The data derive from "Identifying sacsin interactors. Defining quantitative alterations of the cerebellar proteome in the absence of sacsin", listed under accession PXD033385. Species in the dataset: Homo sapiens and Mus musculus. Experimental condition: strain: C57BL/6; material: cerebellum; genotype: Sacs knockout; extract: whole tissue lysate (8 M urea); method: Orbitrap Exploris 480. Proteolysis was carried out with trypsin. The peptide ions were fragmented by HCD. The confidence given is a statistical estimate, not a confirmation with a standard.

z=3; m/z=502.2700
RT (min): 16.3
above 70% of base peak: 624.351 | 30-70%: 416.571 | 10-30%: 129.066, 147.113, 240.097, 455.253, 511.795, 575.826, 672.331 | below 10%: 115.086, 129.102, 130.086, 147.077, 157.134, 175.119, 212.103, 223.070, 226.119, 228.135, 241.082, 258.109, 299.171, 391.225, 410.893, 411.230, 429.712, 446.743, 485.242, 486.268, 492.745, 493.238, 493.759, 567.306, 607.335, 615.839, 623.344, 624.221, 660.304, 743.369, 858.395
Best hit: EQPQLQQQPRPR
Match probability: 99%
Not ruled out: none in contention
Mass error: -1.6 ppm | Matched intensity: 59% | Cleavages seen: 6 of 11 | From protein: Hydroxysteroid dehydrogenase-like protein 2 (Hsdl2, Q2TPA8) | Residues: 351-362 | Residues the ladder does not order: E1-Q2, Q7-P11
Fragment annotation:
m/z 624.351: y10^2
m/z 416.571: y10^3
m/z 511.795: y8^2
m/z 575.826: y9^2
m/z 240.097: b2-H2O
m/z 455.253: y7^2
m/z 615.839: y10-NH3^2
m/z 226.119: int. QP
m/z 567.306: y9-NH3^2
m/z 258.109: b2
m/z 446.743: y7-NH3^2
m/z 241.082: b2-NH3
m/z 175.119: y1
m/z 391.225: y6^2